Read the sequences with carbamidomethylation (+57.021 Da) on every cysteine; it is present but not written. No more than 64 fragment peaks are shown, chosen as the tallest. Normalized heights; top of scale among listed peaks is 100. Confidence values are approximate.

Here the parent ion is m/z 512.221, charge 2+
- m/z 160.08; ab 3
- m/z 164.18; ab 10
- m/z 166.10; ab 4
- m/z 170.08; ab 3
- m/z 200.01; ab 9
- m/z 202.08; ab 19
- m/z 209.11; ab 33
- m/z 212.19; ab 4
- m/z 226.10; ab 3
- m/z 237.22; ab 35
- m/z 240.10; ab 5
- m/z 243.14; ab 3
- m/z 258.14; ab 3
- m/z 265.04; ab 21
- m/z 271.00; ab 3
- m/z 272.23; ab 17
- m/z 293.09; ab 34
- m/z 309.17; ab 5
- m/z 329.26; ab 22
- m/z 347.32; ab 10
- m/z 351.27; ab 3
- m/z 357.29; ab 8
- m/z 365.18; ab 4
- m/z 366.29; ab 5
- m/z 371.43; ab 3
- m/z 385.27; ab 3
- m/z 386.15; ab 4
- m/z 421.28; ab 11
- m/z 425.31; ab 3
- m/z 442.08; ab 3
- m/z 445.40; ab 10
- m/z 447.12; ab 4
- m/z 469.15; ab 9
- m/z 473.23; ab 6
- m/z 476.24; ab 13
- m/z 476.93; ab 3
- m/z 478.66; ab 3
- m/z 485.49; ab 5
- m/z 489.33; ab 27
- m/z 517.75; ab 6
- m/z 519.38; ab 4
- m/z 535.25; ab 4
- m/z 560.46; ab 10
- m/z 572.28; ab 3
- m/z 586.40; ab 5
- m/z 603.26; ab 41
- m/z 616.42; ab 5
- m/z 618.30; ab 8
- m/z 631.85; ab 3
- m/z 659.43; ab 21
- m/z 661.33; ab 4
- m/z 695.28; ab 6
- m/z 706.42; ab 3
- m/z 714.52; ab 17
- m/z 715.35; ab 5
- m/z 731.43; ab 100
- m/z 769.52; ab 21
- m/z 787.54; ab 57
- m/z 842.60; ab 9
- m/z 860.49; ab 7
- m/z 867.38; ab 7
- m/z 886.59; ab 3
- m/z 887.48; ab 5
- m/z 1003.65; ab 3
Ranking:
  YEQNCGPR: 99%
Calculated mass: 1022.4240 Da
Bonds covered: 6 of 7
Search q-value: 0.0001
Observed mass: 1022.427 Da
Residues the ladder does not order: P7-R8
Fragment matches: 265.04 is a2; 272.23 is y2; 293.09 is b2; 329.26 is y3; 366.29 is y6^2; 421.28 is b3; 489.33 is y4; 535.25 is b4; 603.26 is y5; 695.28 is b5; 731.43 is y6; 860.49 is y7

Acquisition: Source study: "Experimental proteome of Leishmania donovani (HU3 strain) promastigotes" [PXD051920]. Sample origin: Leishmania donovani. Sample conditions: strain: HU3; material: promastigote cells; time: mid-logarithmic growth phase; medium: RPMI with 10% fetal bovine serum and hemin. Proteins were subjected to digestion with trypsin. Instrument = LTQ Orbitrap Velos. Fragment m/z values are accurate only to about 0.5.